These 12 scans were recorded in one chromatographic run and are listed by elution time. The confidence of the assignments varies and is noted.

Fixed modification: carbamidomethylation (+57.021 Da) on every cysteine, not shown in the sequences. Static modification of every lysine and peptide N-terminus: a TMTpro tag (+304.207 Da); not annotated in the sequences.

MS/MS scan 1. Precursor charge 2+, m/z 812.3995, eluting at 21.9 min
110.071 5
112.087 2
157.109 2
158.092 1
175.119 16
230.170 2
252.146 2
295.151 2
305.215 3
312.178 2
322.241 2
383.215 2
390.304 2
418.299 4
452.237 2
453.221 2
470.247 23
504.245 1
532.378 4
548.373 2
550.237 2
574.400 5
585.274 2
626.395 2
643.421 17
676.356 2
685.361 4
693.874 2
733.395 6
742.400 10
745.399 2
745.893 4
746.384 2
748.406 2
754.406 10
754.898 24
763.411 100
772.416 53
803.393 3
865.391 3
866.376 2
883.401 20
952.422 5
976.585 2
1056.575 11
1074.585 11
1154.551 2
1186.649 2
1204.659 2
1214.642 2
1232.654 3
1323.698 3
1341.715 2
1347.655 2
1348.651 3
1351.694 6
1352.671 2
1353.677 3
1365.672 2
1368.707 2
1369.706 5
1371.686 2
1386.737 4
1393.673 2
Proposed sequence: LRS[Phospho]PSNDSAHR
Posterior probability: 0.99
Mods: phosphorylation on S3; Chemical formula: C57[13C]7H108N21[15N]2O24P; Explained intensity: 57%; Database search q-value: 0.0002
Interpreted peaks: imm(H) = 110.071, imm(R-NH3) = 112.087, y1-H2O+ = 157.109, y1-NH3+ = 158.092, y1+ = 175.119, y2-NH3+ = 295.151, intact tag = 305.215, y2+ = 312.178, y3+ = 383.215, a1+ = 390.304, b1+ = 418.299, y4-H2O+ = 452.237, y4-NH3+ = 453.221, y4+ = 470.247, b2+ = 574.400, y5+ = 585.274, b3-H3PO4+ = 643.421, b10-H3PO4++ = 676.356, prec-H3PO4++ = 763.411, prec-H2O++ = 803.393, y8-H2O+ = 865.391, y8-NH3+ = 866.376, y8+ = 883.401, y9-H3PO4+ = 952.422, b7-H3PO4+ = 1056.575, b7+ = 1154.551, b9-H3PO4+ = 1214.642, b10-H3PO4+ = 1351.694

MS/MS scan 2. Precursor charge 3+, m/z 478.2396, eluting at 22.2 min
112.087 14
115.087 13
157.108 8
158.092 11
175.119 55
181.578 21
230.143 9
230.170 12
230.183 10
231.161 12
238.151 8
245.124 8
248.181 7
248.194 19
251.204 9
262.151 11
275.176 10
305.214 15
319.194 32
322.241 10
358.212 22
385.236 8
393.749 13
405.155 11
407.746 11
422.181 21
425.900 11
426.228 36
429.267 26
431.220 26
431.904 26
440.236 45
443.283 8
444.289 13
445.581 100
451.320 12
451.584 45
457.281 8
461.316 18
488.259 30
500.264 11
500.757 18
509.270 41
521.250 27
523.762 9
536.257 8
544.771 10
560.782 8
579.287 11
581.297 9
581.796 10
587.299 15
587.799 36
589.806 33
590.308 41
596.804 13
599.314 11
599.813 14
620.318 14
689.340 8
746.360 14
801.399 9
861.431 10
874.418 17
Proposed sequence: RQGS[Phospho]VVCSR
Posterior probability: 0.99
Mods: phosphorylation on S4; Chemical formula: C48[13C]7H99N18[15N]2O20PS; Explained intensity: 34%; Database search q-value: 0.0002
Interpreted peaks: imm(R-NH3) = 112.087, y1-H2O+ = 157.108, y1-NH3+ = 158.092, y1+ = 175.119, b1++ = 231.161, y2-NH3+ = 245.124, y2+ = 262.151, intact tag = 305.214, b4-H3PO4++ = 358.212, y3-NH3+ = 405.155, b5-H3PO4++ = 407.746, y3+ = 422.181, prec-H3PO4+++ = 445.581, b6-H3PO4++ = 457.281, b1+ = 461.316, y4+ = 521.250, y5+ = 620.318, y6-H3PO4+ = 689.340, y7-H3PO4+ = 746.360, y8-H3PO4+ = 874.418

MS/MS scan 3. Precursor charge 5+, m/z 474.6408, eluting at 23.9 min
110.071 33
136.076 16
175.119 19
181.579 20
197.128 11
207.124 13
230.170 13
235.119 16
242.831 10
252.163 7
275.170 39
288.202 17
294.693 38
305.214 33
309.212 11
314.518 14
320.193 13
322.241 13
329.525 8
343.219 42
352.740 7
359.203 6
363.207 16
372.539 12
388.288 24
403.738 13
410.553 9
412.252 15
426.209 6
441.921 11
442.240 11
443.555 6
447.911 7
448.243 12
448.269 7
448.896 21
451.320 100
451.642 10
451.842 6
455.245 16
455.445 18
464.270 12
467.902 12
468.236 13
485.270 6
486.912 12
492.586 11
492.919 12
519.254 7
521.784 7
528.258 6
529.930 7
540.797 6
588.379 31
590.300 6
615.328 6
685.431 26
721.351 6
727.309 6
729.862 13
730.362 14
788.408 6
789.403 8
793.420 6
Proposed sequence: RRHS[Phospho]YENDGGQPHK
Posterior probability: 0.99
Mods: phosphorylation on S4; Chemical formula: C85[13C]14H156N29[15N]4O32P; Explained intensity: 42%; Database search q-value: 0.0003
Interpreted peaks: imm(H) = 110.071, imm(Y) = 136.076, b3+++ = 252.163, y2++ = 294.693, intact tag = 305.214, b2++ = 309.212, y3++ = 343.219, b4-H3PO4++ = 412.252, y1+ = 451.320, y6++ = 464.270, y7++ = 521.784, y2+ = 588.379, b7-H3PO4++ = 615.328, y3+ = 685.431, b10-H3PO4++ = 729.862, b10-H3PO4++ 13C = 730.362

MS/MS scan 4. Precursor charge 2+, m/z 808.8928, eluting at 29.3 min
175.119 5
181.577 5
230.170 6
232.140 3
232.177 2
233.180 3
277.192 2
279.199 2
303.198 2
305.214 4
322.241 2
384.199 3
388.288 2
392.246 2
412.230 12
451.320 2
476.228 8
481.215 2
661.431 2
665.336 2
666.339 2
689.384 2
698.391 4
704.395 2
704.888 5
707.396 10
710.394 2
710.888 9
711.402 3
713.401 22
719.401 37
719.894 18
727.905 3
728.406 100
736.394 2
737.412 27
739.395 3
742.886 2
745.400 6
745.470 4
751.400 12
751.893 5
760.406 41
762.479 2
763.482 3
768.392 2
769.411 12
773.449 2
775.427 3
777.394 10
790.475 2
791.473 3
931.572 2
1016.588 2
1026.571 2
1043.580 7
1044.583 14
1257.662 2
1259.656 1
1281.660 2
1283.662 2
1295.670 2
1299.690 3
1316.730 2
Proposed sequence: SLREPSS[Phospho]PM[Oxidation]GR
Posterior probability: 0.75
Close rivals: SLREPS[Phospho]SPM[Oxidation]GR - 0.15
The fragments leave the site open.
Interpreted peaks (best match): y1+ = 175.119, y2+ = 232.140, intact tag = 305.214, b1+ = 392.246, y4-CH4SO+ = 412.230, y4+ = 476.228, b3+ = 661.431, a4+ = 762.479, b4-NH3+ = 773.449, b4+ = 790.475, b7-H3PO4+ = 1043.580

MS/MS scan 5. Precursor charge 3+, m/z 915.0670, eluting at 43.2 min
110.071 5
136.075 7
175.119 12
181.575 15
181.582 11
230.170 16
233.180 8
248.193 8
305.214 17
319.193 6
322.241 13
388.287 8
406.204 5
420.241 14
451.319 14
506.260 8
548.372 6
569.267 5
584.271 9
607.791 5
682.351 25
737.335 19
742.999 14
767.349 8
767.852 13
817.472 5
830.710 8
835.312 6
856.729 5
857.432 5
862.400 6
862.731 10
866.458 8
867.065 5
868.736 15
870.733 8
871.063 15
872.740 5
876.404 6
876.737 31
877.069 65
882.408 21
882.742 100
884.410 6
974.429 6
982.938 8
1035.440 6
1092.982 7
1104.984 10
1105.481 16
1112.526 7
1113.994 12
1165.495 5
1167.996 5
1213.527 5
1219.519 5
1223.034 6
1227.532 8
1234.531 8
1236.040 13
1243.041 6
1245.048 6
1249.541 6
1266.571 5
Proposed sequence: DGYGGSRDS[Phospho]YSSSRSDLYSSGR
Posterior probability: 0.40
Close rivals: DGYGGSRDSYS[Phospho]SSRSDLYSSGR - 0.35; DGYGGSRDSYSS[Phospho]SRSDLYSSGR - 0.05; DGYGGSRDSYSSS[Phospho]RSDLYSSGR - 0.05
The fragments leave the site open.
Interpreted peaks (best match): imm(Y) = 136.075, y1+ = 175.119, intact tag = 305.214, y4+ = 406.204, b1+ = 420.241, y5+ = 569.267, y11++ = 607.791, y6+ = 682.351, y14-H3PO4++ = 767.349, y14-H3PO4++ 13C = 767.852, prec-H3PO4+++ = 882.408, y8+ = 884.410, b8+ = 1112.526

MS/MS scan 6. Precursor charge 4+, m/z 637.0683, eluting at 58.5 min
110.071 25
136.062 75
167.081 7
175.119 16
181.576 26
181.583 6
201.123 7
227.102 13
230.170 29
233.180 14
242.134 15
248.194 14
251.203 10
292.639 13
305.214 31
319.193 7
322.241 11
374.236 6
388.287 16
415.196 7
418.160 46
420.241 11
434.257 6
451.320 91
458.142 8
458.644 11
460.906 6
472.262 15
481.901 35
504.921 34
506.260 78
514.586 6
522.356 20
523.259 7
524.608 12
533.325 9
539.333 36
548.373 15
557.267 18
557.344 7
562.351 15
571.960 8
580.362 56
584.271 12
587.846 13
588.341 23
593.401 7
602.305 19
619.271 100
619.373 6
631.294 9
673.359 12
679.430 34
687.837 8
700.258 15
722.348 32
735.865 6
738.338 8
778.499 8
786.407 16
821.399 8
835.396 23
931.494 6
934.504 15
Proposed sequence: S[Phospho]SRRSSSELS[Phospho]PEVVEK
Posterior probability: 0.55
Close rivals: SSRRSS[Phospho]SELS[Phospho]PEVVEK - 0.15; SS[Phospho]RRSSSELS[Phospho]PEVVEK - 0.15; SSRRS[Phospho]SSELS[Phospho]PEVVEK - 0.10
The fragments leave the site open.
Interpreted peaks (best match): intact tag = 305.214, y1+ = 451.320, b6++ = 523.259, y2-H2O+ = 562.351, y2+ = 580.362, b8++ = 631.294, y3+ = 679.430, b9++ = 687.837, b10-H3PO4++ = 722.348, y4+ = 778.499, b12-H3PO4++ = 835.396

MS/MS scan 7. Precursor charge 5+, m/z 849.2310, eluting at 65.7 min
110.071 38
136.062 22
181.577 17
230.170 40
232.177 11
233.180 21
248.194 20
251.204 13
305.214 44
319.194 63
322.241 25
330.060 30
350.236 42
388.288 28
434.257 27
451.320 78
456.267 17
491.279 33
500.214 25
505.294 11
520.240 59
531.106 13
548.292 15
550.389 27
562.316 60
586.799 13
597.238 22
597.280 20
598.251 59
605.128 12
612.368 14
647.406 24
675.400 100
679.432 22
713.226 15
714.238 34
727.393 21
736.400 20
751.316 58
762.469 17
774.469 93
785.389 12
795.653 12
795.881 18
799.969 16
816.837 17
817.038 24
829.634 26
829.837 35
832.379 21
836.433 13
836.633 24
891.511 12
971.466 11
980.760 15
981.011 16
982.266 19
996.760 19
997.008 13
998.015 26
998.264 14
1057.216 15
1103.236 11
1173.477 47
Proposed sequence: EAGIVHS[Phospho]DAEKEQEEEEQKQEM[Oxidation]EVK
Posterior probability: 0.90
Mods: phosphorylation on S7 and oxidation on M22; Chemical formula: C152[13C]28H294N37[15N]8O66PS; Explained intensity: 40%; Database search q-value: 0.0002
Interpreted peaks: imm(H) = 110.071, intact tag = 305.214, b1+ = 434.257, y1+ = 451.320, b6++ = 456.267, b2+ = 505.294, b8-H3PO4++ = 548.292, y2+ = 550.389, b3+ = 562.316, b8++ = 597.280, a4+ = 647.406, b4+ = 675.400, y3+ = 679.432, y4-CH4SO+ = 762.469, b5+ = 774.469, prec-H3PO4^5 = 829.634, prec-H3PO4^5 13C = 829.837, prec-CH4SO^5 = 836.433, prec-CH4SO^5 13C = 836.633, y5-CH4SO+ = 891.511

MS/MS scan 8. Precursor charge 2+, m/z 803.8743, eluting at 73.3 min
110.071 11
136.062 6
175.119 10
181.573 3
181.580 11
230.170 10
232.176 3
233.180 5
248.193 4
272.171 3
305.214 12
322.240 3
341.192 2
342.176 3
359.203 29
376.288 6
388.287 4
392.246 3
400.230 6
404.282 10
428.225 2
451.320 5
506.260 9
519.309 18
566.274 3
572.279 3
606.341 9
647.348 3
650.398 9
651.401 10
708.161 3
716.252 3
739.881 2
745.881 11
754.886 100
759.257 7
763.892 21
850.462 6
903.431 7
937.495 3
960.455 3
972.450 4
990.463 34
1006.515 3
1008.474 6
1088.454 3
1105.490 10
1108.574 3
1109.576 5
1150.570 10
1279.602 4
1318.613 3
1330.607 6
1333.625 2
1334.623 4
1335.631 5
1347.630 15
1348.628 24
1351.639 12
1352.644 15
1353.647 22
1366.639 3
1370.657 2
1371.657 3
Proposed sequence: VDSPFSSGS[Phospho]PSR
Posterior probability: 0.95
Mods: phosphorylation on S9; Chemical formula: C59[13C]7H105N16[15N]2O26P; Explained intensity: 48%; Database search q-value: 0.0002
Interpreted peaks: y1+ = 175.119, intact tag = 305.214, y3-H2O+ = 341.192, y3-NH3+ = 342.176, y3+ = 359.203, a1+ = 376.288, b1+ = 404.282, y4-H3PO4+ = 428.225, b2+ = 519.309, y6-H3PO4+ = 572.279, b3+ = 606.341, prec-H3PO4++ = 754.886, b5+ = 850.462, y9-H3PO4+ = 903.431, b6+ = 937.495, y10-H3PO4+ = 990.463, b7-H2O+ = 1006.515, y11-H3PO4+ = 1105.490, b9-H3PO4+ = 1150.570

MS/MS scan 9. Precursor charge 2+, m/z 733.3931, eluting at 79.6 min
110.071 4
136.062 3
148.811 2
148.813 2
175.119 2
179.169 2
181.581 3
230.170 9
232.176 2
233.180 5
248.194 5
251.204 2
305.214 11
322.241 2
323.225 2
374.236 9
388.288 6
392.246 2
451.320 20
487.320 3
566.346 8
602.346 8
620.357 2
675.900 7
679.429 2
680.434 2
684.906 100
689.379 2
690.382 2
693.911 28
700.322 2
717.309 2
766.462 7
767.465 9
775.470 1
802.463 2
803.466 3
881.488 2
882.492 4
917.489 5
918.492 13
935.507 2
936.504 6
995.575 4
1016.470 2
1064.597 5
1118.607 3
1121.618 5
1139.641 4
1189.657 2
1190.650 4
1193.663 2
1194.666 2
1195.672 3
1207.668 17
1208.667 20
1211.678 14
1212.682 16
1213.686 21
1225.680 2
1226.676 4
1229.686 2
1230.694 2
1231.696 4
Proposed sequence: S[Phospho]LDSIDK
Posterior probability: 0.55
Close rivals: S[Phospho]LDSLDK - 0.35
Leucine and isoleucine cannot be told apart here.
Interpreted peaks (best match): intact tag = 305.214, y1+ = 451.320, b2-H3PO4+ = 487.320, y2+ = 566.346, b3-H3PO4+ = 602.346, y3+ = 679.429, b4-H3PO4+ = 689.379, b3+ = 700.322, y4+ = 766.462, b5-H3PO4+ = 802.463, y5+ = 881.488, b6-H3PO4+ = 917.489

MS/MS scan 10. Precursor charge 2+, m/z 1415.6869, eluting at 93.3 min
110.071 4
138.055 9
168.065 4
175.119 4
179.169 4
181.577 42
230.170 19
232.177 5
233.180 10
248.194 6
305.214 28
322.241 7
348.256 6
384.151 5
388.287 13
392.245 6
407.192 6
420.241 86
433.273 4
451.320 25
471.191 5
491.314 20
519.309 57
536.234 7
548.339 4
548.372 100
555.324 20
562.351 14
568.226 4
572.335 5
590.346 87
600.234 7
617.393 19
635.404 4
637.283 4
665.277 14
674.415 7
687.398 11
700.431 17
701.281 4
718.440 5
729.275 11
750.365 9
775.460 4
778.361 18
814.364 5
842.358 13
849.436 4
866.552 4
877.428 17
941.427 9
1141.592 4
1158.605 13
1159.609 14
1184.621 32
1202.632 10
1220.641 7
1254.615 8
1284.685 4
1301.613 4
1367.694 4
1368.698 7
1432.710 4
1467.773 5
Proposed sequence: DVAPPM[Oxidation]EEEIVPGNDTTS[Phospho]PK
Posterior probability: 0.75
Close rivals: DVAPPM[Oxidation]EEEIVPGNDTT[Phospho]SPK - 0.10
The fragments leave the site open.
Interpreted peaks (best match): intact tag = 305.214, internal-PGND = 384.151, a1+ = 392.245, b1+ = 420.241, y1+ = 451.320, internal-PPM[Oxidation]E = 471.191, a2+ = 491.314, b2+ = 519.309, y2+ = 548.372, a3+ = 562.351, b3-H2O+ = 572.335, b3+ = 590.346, internal-PPM[Oxidation]EE = 600.234, y3-H3PO4+ = 617.393, b4+ = 687.398, y4-H3PO4+ = 718.440, internal-PPM[Oxidation]EEE = 729.275, y9-H3PO4+ = 1202.632, b9-CH4SO+ = 1254.615, b10-CH4SO+ = 1367.694

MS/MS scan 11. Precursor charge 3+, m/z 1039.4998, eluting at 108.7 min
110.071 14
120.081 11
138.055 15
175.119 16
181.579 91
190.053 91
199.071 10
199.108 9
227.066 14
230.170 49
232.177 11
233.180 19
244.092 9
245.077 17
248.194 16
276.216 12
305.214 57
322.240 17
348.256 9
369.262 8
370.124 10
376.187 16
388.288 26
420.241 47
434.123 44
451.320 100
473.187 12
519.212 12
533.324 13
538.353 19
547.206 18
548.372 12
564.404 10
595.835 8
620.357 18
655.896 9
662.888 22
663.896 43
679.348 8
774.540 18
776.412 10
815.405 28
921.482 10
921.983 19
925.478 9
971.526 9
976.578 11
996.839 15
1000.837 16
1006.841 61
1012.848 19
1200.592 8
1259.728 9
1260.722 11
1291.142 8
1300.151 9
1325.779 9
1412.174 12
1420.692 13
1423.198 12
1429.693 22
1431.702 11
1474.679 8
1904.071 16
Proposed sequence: DISS[Phospho]SLNSLADSNAREFEEESK
Posterior probability: 0.50
Close rivals: DISSS[Phospho]LNSLADSNAREFEEESK - 0.35; DISSSLNS[Phospho]LADSNAREFEEESK - 0.05
The fragments leave the site open.
Interpreted peaks (best match): imm(F) = 120.081, intact tag = 305.214, b1+ = 420.241, y1+ = 451.320, b2+ = 533.324, y2+ = 538.353, b3+ = 620.357, y8++ = 679.348, b5-H3PO4+ = 776.412, y11++ = 815.405, y5+ = 925.478, prec-H3PO4+++ = 1006.841, y21-H3PO4++ = 1300.151

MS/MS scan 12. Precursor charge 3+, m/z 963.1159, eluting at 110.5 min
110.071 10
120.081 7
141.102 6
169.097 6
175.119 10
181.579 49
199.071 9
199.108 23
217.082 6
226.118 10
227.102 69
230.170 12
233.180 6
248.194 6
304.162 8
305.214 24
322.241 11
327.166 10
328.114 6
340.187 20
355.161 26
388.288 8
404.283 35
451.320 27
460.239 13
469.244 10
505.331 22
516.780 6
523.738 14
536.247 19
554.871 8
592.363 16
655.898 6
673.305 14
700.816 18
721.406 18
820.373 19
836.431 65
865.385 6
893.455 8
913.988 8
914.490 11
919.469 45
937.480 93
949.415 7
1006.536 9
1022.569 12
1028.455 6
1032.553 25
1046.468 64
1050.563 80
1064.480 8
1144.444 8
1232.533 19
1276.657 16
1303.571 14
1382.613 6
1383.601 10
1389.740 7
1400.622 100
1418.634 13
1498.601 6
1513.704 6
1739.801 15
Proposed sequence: VTSEDTLPELPAGEPEFHYS[Phospho]ER
Posterior probability: 0.99
Mods: phosphorylation on S20; Chemical formula: C118[13C]7H189N28[15N]2O46P; Explained intensity: 79%
Interpreted peaks: imm(H) = 110.071, imm(F) = 120.081, internal-PA-CO = 141.102, internal-PA = 169.097, y1+ = 175.119, internal-SE-H2O = 199.071, internal-PE-CO = 199.108, internal-SE = 217.082, internal-PAG = 226.118, internal-PE = 227.102, y2+ = 304.162, intact tag = 305.214, internal-LPE = 340.187, internal-PAGE = 355.161, b1+ = 404.283, b2+ = 505.331, y8-H3PO4++ = 523.738, y4-H3PO4+ = 536.247, b3+ = 592.363, y5-H3PO4+ = 673.305, y12-H3PO4++ = 700.816, b4+ = 721.406, y6-H3PO4+ = 820.373, b5+ = 836.431, b6-H2O+ = 919.469, b6+ = 937.480, y7-H3PO4+ = 949.415, a7+ = 1022.569, b7-H2O+ = 1032.553, y8-H3PO4+ = 1046.468, b7+ = 1050.563, y8+ = 1144.444, y10-H3PO4+ = 1232.533, b9+ = 1276.657, y11-H3PO4+ = 1303.571, b10+ = 1389.740, y12-H3PO4+ = 1400.622, y12+ = 1498.601, y13-H3PO4+ = 1513.704, y15-H3PO4+ = 1739.801

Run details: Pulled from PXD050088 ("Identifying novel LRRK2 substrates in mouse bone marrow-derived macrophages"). Derived from Mus musculus. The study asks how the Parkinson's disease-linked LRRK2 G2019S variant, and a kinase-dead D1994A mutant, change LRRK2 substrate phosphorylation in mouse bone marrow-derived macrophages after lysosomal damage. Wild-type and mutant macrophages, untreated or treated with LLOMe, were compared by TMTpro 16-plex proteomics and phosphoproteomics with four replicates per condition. enzyme=trypsin. Fragmentation by HCD; spectra measured on Orbitrap Eclipse.